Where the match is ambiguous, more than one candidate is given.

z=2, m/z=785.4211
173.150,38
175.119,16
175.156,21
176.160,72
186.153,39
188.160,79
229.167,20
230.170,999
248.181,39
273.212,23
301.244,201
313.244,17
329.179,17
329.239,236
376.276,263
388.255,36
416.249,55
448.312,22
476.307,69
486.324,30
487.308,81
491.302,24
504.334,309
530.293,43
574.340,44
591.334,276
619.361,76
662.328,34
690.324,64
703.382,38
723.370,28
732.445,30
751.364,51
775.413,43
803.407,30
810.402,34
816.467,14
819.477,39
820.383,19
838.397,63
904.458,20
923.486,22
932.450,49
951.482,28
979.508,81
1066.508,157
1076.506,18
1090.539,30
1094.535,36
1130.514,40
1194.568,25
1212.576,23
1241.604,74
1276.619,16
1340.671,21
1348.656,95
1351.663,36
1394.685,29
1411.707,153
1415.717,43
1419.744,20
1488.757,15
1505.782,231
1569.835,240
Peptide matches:
1. [TMT6plex]-VFDC[Carbamidomethyl]SLDQK[TMT6plex] [almost certain, 99%]
PTMs: a TMT 6/10/11-plex tag on the N-terminus, carbamidomethylation on C4 and a TMT 6/10/11-plex tag on K9; Calculated mass: 1568.8274 Da; Precursor error: +0.1 ppm; Matched intensity: 68%; Backbone bonds with an ion: 8 of 8; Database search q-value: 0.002
Peak identities:
230.170 whole tag
504.334 y(2)
591.334 b(3)
376.276 y(1)
1569.835 parent
329.239 b(1)
301.244 a(1)
1066.508 b(7)
487.308 y(2)-NH3
979.508 y(6)
619.361 y(3)
1241.604 y(8)
476.307 b(2)
838.397 b(5)
751.364 b(4)
819.477 y(5)
1094.535 y(7)
810.402 a(5)
732.445 y(4)
486.324 y(2)-H2O
951.482 b(6)
723.370 a(4)
1194.568 b(8)
448.312 a(2)
923.486 a(6)
820.383 b(5)-H2O

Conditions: The sample: organism: Eulimnogammarus verrucosus; material: whole body; mixed conditions: heat shock (24.6 °C, 24 h), control 6 °C before and after exposition, pooled reference. The sample was digested using trypsin. Instrument | Q Exactive. Processing: isotope clusters collapsed and converted to charge 1; other peaks left as measured.